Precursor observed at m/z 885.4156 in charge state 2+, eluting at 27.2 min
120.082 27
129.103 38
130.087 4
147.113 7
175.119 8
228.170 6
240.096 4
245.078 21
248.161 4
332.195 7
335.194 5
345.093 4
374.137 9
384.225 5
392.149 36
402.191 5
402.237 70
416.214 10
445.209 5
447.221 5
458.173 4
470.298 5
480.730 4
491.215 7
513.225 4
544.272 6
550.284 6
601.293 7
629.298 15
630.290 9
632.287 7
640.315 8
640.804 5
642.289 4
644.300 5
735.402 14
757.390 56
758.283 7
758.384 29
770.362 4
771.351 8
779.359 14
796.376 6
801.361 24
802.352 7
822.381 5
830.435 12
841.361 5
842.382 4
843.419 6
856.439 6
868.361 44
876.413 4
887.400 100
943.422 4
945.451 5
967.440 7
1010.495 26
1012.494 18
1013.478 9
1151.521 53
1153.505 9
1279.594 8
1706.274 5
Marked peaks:
Imm-F	120.082
y1-18	129.103
y1-17	130.087
y1	147.113
b2	245.078
y2	248.161
y3	335.194
b3-18	374.137
b3	392.149
b4	491.215
y5	550.284
b5-18	601.293
y12(2+)	640.315
prec-18(2+)	876.413
y9	967.440
y11	1151.521
Interpretation: EDFVKPSSSQDSQSTK
P(correct): 0.99
Other possibilities: none
Modifications: none; Elemental formula: C73H116N20O31; Monoisotopic mass: 1768.8115 Da; Intensity explained: 28%; Cleavages seen: 9 of 15; Protein match: Uncharacterized protein (CAALFM_C701700WA, Q5AGY4); Stretches of unproven order: E1-D2, P6-S7, S8-D11, S12-Q13

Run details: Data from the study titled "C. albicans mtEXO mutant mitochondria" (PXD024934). The sample is from Candida albicans. Isolated mitochondria; filter-aided sample preparation with trypsin digestion on 30 kDa spin filters; LC-MS/MS on an LTQ Orbitrap Elite. Sample conditions: material: isolated mitochondria; extract: FASP trypsin digest. The enzyme used for digestion was trypsin. Fragmentation was carried out by HCD, with LTQ Orbitrap Elite as the instrument.